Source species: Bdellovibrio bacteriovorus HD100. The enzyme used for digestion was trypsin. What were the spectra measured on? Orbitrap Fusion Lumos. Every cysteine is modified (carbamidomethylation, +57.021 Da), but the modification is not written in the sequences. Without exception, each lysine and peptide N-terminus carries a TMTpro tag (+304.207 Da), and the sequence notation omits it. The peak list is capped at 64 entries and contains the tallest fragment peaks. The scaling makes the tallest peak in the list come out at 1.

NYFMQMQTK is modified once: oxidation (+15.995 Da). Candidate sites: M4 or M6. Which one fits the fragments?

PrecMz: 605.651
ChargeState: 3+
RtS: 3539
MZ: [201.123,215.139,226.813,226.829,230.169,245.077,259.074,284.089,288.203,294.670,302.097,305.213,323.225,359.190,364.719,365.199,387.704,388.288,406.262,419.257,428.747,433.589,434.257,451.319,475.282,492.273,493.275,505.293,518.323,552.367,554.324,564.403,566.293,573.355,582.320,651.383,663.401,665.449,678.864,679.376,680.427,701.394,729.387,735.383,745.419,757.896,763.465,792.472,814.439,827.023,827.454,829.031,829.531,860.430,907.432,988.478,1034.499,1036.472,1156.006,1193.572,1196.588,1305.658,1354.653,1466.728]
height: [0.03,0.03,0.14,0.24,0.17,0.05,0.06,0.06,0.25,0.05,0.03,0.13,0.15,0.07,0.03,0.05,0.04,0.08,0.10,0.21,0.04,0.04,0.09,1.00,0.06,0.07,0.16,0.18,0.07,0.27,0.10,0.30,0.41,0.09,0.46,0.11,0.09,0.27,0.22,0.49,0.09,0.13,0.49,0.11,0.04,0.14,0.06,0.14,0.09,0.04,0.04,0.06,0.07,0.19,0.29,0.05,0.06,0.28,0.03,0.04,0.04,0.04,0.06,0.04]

site: M6 | peptide: NYFMQM[Oxidation]QTK. What is seen for y4 at 827.454, b4 at 860.430 and b5 at 988.478 fits M6 and does not fit M4.

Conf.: firm
Assigned peaks: 305.213 is cleaved tag, 419.257 is b1, 451.319 is y1, 552.367 is y2, 554.324 is a2, 582.320 is b2, 663.401 is y3-17, 680.427 is y3, 701.394 is a3, 729.387 is b3, 763.465 is y4-64, 827.454 is y4, 860.430 is b4, 988.478 is b5